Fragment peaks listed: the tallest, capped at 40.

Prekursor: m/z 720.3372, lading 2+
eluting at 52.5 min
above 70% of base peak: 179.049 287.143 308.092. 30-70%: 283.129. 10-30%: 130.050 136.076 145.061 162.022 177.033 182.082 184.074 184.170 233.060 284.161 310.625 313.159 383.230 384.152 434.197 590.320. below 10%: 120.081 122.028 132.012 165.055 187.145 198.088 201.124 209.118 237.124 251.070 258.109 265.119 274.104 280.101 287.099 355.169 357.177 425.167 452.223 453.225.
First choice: GSAADTQAVADAVTY (60%)
Explained peaks: immonium Y = 136.08 | b2 = 145.06 | y1 = 182.08 | b3-18 = 198.09 | y2-18 = 265.12 | y2 = 283.13 | b5-18 = 384.15

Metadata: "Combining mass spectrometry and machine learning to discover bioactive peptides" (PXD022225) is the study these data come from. Source organism: Mus musculus. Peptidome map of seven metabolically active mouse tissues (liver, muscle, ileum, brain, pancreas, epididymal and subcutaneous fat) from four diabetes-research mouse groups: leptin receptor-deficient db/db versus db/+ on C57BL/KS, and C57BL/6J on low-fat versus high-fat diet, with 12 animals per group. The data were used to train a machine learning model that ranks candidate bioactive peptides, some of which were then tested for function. Conditions of this sample: material: liver; strain: C57BL/KS; genotype: Lepr db/+; health: lean control; time: age 15 weeks. Was there a digestion step? No, the peptides were measured without protease treatment. Fragmentation used: HCD.